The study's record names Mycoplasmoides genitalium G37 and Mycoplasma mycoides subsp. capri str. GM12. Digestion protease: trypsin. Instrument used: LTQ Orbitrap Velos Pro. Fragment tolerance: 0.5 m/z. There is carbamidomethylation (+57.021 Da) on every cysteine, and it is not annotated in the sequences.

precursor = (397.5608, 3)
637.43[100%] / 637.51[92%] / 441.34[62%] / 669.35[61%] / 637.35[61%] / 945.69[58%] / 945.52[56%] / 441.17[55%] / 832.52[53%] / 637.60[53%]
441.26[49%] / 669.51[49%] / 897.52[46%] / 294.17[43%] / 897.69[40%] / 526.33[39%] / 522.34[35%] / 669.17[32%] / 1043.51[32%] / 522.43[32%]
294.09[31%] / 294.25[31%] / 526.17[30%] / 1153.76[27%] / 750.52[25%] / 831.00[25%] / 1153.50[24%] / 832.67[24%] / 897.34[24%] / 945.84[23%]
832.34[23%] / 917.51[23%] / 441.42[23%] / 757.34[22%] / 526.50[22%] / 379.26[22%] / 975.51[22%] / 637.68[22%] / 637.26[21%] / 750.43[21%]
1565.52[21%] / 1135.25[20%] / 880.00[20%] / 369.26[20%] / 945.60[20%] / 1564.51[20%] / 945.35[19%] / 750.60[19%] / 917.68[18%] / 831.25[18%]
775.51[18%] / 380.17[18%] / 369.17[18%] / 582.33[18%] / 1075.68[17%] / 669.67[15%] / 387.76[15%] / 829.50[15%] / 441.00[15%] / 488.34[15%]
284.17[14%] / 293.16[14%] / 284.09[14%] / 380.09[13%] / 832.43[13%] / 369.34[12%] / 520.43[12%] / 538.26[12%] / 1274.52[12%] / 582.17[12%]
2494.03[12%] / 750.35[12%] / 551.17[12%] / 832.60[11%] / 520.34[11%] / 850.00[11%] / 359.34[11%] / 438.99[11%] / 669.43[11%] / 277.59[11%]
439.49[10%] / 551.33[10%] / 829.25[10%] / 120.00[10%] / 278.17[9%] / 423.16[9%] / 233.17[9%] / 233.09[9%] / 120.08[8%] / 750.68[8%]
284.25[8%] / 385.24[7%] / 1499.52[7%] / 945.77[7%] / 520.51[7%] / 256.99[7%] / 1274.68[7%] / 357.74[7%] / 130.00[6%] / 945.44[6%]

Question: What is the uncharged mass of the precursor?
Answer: 1189.661 Da, i.e. (m/z − 1.00728) × 3.

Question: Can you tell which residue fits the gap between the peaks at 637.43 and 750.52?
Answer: The two peaks differ by 113.09; this matches leucine or isoleucine (L/I), residue mass 113.08.

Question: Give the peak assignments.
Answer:
- y3, 359.34
- y4, 522.34
- y5, 637.43
- y6, 750.52
- y7, 897.52
- b2, 294.17
- b3, 441.34
- b4++, 277.59
- b5, 669.35
- b6, 832.52
- b7, 945.69
- y1-NH3, 130.00
- b3-H2O, 423.16
- F immonium, 120.00

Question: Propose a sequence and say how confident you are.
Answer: RHFLDYLVK [confident, 99%]

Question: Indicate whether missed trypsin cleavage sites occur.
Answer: 1 in total, after R1.

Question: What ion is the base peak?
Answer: The peak at m/z 637.43 is y5: the last 5 residues (DYLVK), charge 1+.

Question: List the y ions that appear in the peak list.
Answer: y3, y4, y5, y6 and y7.